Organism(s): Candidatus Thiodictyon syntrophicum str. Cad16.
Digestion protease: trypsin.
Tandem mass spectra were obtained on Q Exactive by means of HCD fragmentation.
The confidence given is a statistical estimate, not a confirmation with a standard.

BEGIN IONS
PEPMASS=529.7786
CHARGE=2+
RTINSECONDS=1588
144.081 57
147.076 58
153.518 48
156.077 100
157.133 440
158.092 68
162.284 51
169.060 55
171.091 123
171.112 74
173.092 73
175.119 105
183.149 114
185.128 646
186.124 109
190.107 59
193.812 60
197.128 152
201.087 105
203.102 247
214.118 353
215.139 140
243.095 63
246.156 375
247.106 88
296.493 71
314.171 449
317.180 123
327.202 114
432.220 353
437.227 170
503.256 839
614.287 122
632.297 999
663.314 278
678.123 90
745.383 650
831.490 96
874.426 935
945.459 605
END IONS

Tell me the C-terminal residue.
Arginine, R.

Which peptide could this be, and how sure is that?
IAEIEAGEAR
Probability: 0.99

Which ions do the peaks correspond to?
a2 157.133; y1-NH3 158.092; int. AE-CO 173.092; y1 175.119; b2 185.128; int. AE 201.087; y2 246.156; b3 314.171; y4 432.220; y5 503.256; y6-H2O 614.287; y6 632.297; y7 745.383; y8 874.426; y9 945.459

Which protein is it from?
Recombination-associated protein RdgC (rdgC, A0A2K8U2Y0), residues 86 to 95.

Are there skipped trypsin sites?
Missed cleavages: none.

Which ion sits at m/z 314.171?
You are looking at b3 at m/z 314.171, which corresponds to the first 3 residues (IAE), charge 1+.

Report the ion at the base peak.
Peak at m/z 632.297, assigned y6: the last 6 residues (EAGEAR), charge 1+.